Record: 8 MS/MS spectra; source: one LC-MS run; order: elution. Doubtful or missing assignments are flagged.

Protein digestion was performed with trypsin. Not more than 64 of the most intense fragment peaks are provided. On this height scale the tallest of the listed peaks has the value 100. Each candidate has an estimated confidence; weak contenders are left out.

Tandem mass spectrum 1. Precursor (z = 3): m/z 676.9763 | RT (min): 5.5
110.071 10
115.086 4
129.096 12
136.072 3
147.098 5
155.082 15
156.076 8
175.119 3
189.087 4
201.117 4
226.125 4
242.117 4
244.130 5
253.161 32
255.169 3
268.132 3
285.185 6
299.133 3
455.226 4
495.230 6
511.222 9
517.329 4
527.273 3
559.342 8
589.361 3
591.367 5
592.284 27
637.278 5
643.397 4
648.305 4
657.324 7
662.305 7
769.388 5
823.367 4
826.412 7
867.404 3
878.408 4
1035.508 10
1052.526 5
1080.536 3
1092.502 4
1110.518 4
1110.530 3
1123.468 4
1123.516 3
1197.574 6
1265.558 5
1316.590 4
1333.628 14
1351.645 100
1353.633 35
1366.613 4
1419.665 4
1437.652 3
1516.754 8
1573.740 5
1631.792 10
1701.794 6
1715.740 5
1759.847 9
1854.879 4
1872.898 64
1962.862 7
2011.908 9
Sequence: LTVASHEEM[Oxidation]HNTAPPGQGH
Estimated confidence: favoured, 65%
Not ruled out: other (outside chance, 35%)
Measured neutral mass: 2027.907 Da
What each peak is:
110.071 imm. H
156.076 y1+
495.230 y5+
592.284 y6+
637.278 y12-H2O++
867.404 b8+
878.408 y9+
1265.558 b11+
1366.613 b12+
1437.652 b13+
1715.740 y16+

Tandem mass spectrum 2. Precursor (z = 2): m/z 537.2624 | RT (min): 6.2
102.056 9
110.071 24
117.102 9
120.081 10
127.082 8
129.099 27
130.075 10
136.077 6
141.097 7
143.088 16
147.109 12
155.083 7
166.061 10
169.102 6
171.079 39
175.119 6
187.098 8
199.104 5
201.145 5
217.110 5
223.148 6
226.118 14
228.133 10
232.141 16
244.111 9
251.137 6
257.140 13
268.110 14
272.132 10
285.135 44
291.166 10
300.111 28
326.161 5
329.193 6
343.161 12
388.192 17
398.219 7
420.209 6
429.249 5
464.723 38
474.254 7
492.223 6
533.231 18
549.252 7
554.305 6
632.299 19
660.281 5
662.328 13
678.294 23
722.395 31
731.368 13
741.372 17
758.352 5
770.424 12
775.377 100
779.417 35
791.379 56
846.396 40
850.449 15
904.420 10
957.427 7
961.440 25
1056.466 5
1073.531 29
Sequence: VQDVVGEN[Deamidated]GR
Estimated confidence: probable, 85%
Not ruled out: other (outside chance, 15%)
Modifications: deamidation on N8
Cleavages seen: 6 of 9
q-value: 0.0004
Measured neutral mass: 1072.510 Da
What each peak is:
102.056 imm. E
175.119 y1+
228.133 b2+
232.141 y2+
343.161 b3+
533.231 y5+
632.299 y6+
731.368 y7+
846.396 y8+
957.427 y9-NH3+

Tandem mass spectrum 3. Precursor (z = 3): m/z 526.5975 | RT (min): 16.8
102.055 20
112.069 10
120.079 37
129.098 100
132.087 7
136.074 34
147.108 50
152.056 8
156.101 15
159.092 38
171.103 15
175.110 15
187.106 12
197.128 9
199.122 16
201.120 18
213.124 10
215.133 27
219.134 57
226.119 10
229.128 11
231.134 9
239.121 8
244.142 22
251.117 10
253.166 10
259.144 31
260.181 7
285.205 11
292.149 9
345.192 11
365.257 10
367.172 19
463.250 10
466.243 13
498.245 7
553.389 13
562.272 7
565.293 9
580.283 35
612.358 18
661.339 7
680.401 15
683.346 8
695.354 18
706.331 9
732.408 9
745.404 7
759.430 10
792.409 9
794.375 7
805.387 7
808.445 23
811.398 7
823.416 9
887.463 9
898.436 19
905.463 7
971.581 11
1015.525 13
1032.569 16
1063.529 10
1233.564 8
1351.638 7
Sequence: HTGAVNVSQEYLMK via the M+1 peak
Estimated confidence: probable, 90%
Modifications: none
Cleavages seen: 6 of 13
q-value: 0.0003
Measured neutral mass: 1576.771 Da (M+1 peak)
What each peak is:
102.055 imm. E
136.074 imm. Y
367.172 b4+
466.243 b5+
562.272 b6-H2O+
580.283 b6+
661.339 b7-H2O+
683.346 y5+
794.375 y6-NH3+
811.398 y6+
898.436 y7+

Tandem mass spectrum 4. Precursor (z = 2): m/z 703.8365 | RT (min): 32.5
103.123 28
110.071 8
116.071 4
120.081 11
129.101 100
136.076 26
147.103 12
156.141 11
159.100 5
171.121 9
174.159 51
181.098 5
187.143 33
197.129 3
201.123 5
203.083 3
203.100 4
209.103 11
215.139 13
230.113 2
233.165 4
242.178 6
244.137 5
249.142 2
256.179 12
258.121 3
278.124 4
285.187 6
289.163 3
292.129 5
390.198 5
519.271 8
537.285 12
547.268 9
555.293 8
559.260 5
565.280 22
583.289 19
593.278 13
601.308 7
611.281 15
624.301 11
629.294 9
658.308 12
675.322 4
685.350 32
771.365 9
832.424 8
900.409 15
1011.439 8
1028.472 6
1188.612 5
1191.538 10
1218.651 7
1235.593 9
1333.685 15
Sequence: TLYQEFYANEK via the M+1 peak
Estimated confidence: secure, 98%
Modifications: none
Cleavages seen: 6 of 10
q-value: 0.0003
Measured neutral mass: 1405.658 Da (M+1 peak)
What each peak is:
120.081 imm. F
129.101 y1-H2O+
136.076 imm. Y
187.143 a2+
197.129 b2-H2O+
215.139 b2+
390.198 y3+
624.301 y5+
771.365 y6+
900.409 y7+
1011.439 y8-NH3+
1028.472 y8+
1191.538 y9+

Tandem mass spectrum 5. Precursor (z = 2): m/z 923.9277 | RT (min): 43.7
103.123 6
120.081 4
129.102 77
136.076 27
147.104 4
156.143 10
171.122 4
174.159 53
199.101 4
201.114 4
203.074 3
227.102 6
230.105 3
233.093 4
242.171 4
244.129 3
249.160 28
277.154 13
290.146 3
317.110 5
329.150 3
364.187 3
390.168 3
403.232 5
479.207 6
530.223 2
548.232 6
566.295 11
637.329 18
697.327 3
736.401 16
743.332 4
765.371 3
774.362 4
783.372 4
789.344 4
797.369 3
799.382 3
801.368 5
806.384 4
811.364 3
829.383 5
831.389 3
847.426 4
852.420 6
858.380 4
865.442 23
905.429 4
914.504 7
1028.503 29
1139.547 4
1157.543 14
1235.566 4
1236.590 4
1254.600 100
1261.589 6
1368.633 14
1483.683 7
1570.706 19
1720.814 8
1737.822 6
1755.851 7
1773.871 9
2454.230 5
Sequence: YLSDNPEYEVAYLDR
Estimated confidence: secure, 99%
Modifications: none
Cleavages seen: 12 of 14
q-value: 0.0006
Measured neutral mass: 1845.841 Da
Termini: one end was not made by the enzyme
What each peak is:
136.076 imm. Y
227.102 int. PE
249.160 a2+
277.154 b2+
290.146 y2+
317.110 int. SDN
364.187 b3+
390.168 int. PEY
403.232 y3+
566.295 y4+
637.329 y5+
736.401 y6+
847.426 y7-H2O+
865.442 y7+
1028.503 y8+
1139.547 y9-H2O+
1157.543 y9+
1236.590 y10-H2O+
1254.600 y10+
1368.633 y11+
1483.683 y12+
1570.706 y13+

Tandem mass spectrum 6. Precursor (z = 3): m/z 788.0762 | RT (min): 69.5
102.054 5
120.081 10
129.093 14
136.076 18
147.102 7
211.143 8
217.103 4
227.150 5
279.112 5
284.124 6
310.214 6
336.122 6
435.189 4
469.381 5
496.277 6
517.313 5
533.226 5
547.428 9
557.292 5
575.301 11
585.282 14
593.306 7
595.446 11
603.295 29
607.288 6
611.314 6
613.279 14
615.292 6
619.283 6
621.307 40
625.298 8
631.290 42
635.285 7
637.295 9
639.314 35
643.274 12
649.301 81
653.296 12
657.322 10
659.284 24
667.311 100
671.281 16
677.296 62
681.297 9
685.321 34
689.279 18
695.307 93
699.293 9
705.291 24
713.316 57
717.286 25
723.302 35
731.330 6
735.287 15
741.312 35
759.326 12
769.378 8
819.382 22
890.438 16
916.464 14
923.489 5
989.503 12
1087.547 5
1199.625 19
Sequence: N[Deamidated]YVGENGLSLIPLVAPSTTEER via the M+2 peak
Estimated confidence: outside chance, 25%
Not ruled out: NYVGEN[Deamidated]GLSLIPLVAPSTTEER via the M+2 peak (outside chance, 20%); NYVGENGLSLIPLVAPSTTEER via the M+3 peak (outside chance, 10%); other (uncertain, 45%)
Measured neutral mass: 2361.207 Da (M+2 peak)
What each peak is (top candidate):
102.054 imm. E
136.076 imm. Y
217.103 y3++
435.189 b4+
717.286 b7-H2O+
735.287 b7+
819.382 y7+
890.438 y8+
989.503 y9+
1199.625 y11+

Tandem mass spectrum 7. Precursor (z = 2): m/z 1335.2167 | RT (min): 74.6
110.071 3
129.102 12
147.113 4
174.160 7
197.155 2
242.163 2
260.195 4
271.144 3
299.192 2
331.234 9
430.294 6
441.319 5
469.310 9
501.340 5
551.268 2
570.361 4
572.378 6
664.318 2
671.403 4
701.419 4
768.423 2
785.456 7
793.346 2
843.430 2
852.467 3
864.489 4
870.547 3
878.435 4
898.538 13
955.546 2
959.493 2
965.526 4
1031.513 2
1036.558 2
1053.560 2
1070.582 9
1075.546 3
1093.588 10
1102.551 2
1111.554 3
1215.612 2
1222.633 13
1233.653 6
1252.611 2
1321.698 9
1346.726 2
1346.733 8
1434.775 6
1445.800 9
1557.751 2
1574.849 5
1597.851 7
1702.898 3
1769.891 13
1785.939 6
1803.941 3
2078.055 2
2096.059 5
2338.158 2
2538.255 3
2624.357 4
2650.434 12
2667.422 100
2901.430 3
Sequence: KVAGITTNIGDYLVEGATYEAAVALK via the M+2 peak
Estimated confidence: secure, 99%
Modifications: none
Cleavages seen: 20 of 25
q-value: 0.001
Measured neutral mass: 2668.419 Da (M+2 peak)
What each peak is:
129.102 y1-H2O+
147.113 y1+
260.195 y2+
331.234 y3+
441.319 a5+
469.310 b5+
501.340 y5+
570.361 b6+
572.378 y6+
671.403 b7+
701.419 y7+
768.423 b8-NH3+
785.456 b8+
843.430 b17-NH3++
864.489 y8+
898.538 b9+
955.546 b10+
965.526 y9+
1036.558 y10+
1053.560 b11-NH3+
1070.582 b11+
1075.546 b21-NH3++
1093.588 y11+
1222.633 y12+
1233.653 b12+
1321.698 y13+
1346.733 b13+
1434.775 y14+
1445.800 b14+
1574.849 b15+
1597.851 y15+
1702.898 b17+
1769.891 y17+
1785.939 b18-H2O+
1803.941 b18+
2078.055 b20-H2O+
2096.059 b20+
2667.422 parent+

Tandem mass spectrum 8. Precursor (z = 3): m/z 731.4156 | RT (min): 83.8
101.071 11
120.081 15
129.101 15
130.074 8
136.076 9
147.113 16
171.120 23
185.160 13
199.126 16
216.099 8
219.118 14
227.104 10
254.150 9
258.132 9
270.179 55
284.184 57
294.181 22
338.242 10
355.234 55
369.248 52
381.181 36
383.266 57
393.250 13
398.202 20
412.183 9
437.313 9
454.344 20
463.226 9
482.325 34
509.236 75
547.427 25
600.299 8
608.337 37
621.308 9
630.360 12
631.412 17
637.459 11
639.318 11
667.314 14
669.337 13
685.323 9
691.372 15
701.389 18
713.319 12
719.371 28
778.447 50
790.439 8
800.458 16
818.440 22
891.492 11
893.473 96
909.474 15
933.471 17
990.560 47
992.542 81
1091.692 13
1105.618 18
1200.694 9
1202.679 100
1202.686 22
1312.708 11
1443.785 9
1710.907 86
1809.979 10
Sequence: IGLVVPGPEQPLVDGISQVFK
Estimated confidence: secure, 98%
Modifications: none
Cleavages seen: 11 of 20
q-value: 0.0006
Measured neutral mass: 2191.225 Da
Termini: one end was not made by the enzyme
What each peak is:
101.071 imm. Q
120.081 imm. F
129.101 y1-H2O+
147.113 y1+
216.099 int. SQ
227.104 int. PE
254.150 int. VPG
270.179 int. GLV
294.181 y2+
369.248 int. GLVV
383.266 b4+
393.250 y3+
412.183 int. GPEQ
509.236 int. PGPEQ
608.337 y5+
778.447 y7+
893.473 y8+
990.560 b10+
992.542 y9+
1105.618 y10+
1200.694 b12+
1202.679 y11+
1710.907 y16+
1809.979 y17+